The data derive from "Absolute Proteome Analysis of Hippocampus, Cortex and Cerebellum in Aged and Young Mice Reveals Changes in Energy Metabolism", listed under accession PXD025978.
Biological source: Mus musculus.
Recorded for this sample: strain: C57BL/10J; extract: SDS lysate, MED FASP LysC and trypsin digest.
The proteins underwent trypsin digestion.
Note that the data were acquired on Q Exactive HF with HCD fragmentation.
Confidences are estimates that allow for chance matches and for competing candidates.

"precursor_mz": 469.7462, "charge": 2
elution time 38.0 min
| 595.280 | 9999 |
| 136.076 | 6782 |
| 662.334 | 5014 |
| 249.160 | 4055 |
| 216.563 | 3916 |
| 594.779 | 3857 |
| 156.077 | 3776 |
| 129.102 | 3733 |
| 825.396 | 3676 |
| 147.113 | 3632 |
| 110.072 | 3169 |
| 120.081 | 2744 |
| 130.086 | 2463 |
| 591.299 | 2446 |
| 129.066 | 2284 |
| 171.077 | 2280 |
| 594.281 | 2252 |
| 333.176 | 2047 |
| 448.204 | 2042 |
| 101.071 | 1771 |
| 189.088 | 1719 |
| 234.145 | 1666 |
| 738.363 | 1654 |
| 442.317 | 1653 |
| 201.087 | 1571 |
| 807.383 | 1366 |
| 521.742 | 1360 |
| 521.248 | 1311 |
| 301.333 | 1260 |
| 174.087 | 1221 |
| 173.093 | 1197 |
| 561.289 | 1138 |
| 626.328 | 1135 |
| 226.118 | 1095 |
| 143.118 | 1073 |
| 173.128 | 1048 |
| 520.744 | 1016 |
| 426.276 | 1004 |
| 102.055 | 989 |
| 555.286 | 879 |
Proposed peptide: IYTIDGEK
Chance of being right: 99%
Molecular formula: C42H67N9O15
Precursor error: +2.3 ppm
Intensity explained: 38%
Species: Mus musculus
Order taken from the database: G6-E7
Ions assigned: immonium Y at 136.076, y6 at 662.334, a2 at 249.160, y1-H2O at 129.102, y7 at 825.396, y1 at 147.113, y1-NH3 at 130.086, y3 at 333.176, y4 at 448.204, y7-H2O at 807.383, y5 at 561.289, immonium E at 102.055